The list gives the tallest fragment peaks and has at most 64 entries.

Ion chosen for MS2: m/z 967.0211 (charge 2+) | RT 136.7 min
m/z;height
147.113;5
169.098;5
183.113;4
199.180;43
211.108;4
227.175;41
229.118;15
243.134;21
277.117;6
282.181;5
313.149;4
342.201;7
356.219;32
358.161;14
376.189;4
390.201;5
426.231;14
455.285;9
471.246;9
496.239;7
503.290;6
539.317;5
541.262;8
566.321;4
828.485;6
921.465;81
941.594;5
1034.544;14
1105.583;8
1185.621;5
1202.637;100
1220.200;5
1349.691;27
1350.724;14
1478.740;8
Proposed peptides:
#1 LLEVEFPALPTNIDAYK (prob. 0.99)
PTMs: none
Elemental formula: C91H141N19O27
Calculated monoisotopic mass: 1932.0244 Da
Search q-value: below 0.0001
Source protein: DUF1995 domain-containing protein (CHLRE_03g184550v5, A0A2K3DY03)
Position in protein: 29-45
Taxon: Chlamydomonas reinhardtii
Measured neutral mass: 1932.028 Da
Order not fixed by the main ion series: P10-I13, D14-Y16
What each peak is: y11+ at 1202.637 | y8+ at 921.465 | a2+ at 199.180 | b2+ at 227.175 | b3+ at 356.219 | y12+ at 1349.691 | int(LE) at 243.134 | int(EV) at 229.118 | int(EVE) at 358.161 | y9+ at 1034.544 | int(LPTN) at 426.231 | int(LEVE) at 471.246 | b4+ at 455.285 | y10+ at 1105.583 | int(PTNID) at 541.262 | y13+ at 1478.740 | int(LEV) at 342.201 | y4+ at 496.239 | int(EF) at 277.117 | y11-NH3+ at 1185.621 | int(PAL) at 282.181 | y1+ at 147.113 | int(PA) at 169.098 | b5-H2O+ at 566.321 | int(PTN) at 313.149 | int(EV-H2O) at 211.108

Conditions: The sample was prepared from Chlamydomonas reinhardtii. The digestion used trypsin. Measured on Orbitrap Fusion.